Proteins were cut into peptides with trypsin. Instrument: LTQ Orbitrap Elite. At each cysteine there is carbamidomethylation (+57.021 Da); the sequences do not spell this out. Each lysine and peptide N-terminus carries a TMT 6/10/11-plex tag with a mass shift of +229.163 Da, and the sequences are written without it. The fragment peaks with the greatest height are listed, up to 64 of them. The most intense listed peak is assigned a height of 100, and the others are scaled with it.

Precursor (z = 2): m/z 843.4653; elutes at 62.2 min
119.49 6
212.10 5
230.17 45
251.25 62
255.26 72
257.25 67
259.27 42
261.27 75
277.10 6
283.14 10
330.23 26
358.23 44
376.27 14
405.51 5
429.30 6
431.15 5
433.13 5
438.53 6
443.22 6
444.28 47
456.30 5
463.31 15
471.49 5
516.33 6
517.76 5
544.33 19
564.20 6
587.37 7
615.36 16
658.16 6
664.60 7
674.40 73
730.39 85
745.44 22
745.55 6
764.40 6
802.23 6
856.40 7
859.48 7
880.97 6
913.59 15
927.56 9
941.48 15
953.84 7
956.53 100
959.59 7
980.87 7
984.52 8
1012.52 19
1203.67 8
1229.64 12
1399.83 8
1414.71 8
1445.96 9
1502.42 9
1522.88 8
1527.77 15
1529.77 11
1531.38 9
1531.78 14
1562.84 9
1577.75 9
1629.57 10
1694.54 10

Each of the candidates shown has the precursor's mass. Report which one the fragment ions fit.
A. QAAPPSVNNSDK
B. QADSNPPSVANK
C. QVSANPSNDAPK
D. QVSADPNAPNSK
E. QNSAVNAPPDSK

Option D. A count of matched b and y ions gives 2 for A, 2 for B, 5 for C, 13 for D and 3 for E.

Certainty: 99%
Labelled peaks: 230.17 is cleaved tag, 283.14 is internal-PNA, 330.23 is a1, 358.23 is b1, 376.27 is y1, 429.30 is a2, 463.31 is y2, 516.33 is a3, 544.33 is b3, 587.37 is a4, 615.36 is b4, 674.40 is y4, 730.39 is b5, 745.44 is y5, 859.48 is y6, 941.48 is b7, 956.53 is y7, 1012.52 is b8, 1229.64 is y10